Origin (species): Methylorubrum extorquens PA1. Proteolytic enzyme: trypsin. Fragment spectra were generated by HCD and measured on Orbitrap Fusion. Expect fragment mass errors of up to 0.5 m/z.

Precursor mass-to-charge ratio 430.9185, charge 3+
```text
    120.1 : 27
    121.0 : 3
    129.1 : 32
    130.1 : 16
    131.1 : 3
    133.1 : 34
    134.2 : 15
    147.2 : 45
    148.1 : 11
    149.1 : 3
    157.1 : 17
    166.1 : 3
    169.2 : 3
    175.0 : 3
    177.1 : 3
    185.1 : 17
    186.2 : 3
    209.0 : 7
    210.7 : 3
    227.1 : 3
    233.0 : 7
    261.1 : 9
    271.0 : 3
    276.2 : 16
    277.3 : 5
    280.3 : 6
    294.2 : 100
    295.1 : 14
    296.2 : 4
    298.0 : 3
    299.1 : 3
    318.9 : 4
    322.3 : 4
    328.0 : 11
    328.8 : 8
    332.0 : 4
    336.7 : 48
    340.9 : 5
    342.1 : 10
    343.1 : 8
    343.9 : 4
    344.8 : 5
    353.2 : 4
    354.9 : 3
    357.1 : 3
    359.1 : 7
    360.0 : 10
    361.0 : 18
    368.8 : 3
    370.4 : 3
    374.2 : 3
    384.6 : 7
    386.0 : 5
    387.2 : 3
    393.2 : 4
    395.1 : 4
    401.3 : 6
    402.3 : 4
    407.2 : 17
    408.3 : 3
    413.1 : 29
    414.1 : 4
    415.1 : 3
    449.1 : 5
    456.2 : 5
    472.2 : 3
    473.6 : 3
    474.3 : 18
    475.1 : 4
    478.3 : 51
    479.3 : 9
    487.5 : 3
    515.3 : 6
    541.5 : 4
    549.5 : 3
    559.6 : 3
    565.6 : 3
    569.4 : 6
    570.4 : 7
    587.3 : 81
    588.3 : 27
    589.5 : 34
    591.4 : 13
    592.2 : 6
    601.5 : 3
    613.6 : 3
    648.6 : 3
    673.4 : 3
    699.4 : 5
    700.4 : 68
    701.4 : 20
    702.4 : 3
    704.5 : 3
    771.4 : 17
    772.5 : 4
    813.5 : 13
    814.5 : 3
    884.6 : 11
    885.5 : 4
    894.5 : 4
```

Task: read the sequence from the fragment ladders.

The 3+ precursor at m/z 430.9185 corresponds to a neutral mass of 1289.734 Da.

y series, reading in from the C-terminus, initial value water plus a proton (19.018):
y1 147.2: +128.2 = K/Q
y2 294.2: +147.0 = F
y4 478.3: +184.1 = possibly A + L/I, or P + S (order not shown)
y5 591.4: +113.1 = L/I
y6 704.5: +113.1 = L/I
Last y -> MH+ (whole peptide): 586.2 = a gap, left open

Series: b; read from: N-terminus; start: a proton (1.007):
b? 472.2: +471.2 = a gap, left open
b? 587.3: +115.1 = D
b? 700.4: +113.1 = L/I
b? 813.5: +113.1 = L/I
b? 884.6: +71.1 = A
Taking water and the last b ion from MH+ leaves 388.1 = a gap, left open

Between the cleavages of b 884.6 and y 294.2, by the precursor mass: 112.9 = L/I

Putting the steps together: [471.2]DLLALF(K/Q). This is not a full sequence. Each L may be isoleucine.

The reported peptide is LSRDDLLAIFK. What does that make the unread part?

The gap of 471.2 is LSRD, calculated 471.244.
The peptide's calculated mass is 1289.734 Da.

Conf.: 99%
Matched peaks: y1 +K = 147.2; y2 +F = 294.2; y4 +AI = 478.3; y5 +L = 591.4; y6 +L = 704.5; y10^2 = 589.5; b4 = 472.2; b5 +D = 587.3; b6 +L = 700.4; b7 +L = 813.5; b8 +A = 884.6; y1-H2O = 129.1; y2-H2O = 276.2; y3 or b7^2 = 407.2; imm F = 120.1; y4 M+1 = 479.3; b5 M+1 = 588.3; y5 M+1 = 592.2; b6 M+1 = 701.4; b7 M+1 = 814.5; b8 M+1 = 885.5